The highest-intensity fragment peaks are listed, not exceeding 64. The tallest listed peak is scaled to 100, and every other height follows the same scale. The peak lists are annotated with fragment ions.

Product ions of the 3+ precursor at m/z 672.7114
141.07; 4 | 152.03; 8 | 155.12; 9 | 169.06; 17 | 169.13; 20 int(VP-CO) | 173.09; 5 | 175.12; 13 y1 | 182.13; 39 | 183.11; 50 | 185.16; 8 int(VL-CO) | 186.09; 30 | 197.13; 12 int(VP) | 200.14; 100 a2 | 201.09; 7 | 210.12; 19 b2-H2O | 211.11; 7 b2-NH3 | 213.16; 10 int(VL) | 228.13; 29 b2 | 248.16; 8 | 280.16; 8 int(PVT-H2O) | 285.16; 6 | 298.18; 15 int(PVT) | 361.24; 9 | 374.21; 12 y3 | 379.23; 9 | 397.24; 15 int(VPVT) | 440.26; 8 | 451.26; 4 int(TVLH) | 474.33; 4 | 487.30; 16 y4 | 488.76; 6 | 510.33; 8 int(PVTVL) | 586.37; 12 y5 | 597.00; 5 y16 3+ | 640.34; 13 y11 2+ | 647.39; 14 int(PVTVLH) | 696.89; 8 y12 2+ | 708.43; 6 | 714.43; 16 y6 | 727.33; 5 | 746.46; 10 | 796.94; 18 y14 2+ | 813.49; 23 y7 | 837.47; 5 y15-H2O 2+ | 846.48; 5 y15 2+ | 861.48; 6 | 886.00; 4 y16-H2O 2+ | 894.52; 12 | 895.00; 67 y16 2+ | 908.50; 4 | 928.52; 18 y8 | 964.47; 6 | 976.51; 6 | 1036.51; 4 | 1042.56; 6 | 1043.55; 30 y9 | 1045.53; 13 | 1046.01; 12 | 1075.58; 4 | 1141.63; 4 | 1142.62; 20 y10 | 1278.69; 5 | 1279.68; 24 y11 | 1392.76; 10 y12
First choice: QVPVTVLHVDN(deam)VQVIAQR (very strong)
Formula: C89H150N26O27
Calculated monoisotopic mass: 2015.1164 Da
Backbone bonds with an ion: 14 of 17
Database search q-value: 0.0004
From protein: Large ribosomal subunit protein uL3 (rplC, A1B027)
Position in protein: 23-40
Organism: Paracoccus denitrificans
Measured neutral mass: 2015.112 Da
Order not shown by the fragments: Q1-V2, T5-V6, A16-Q17

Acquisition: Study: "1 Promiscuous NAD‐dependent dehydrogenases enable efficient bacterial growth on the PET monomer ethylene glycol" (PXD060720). Sample from Paracoccus denitrificans SD1. Recorded for this sample: material: cells. Enzyme used for proteolysis: trypsin. MS2 spectra: HCD, acquired on Orbitrap Exploris 480.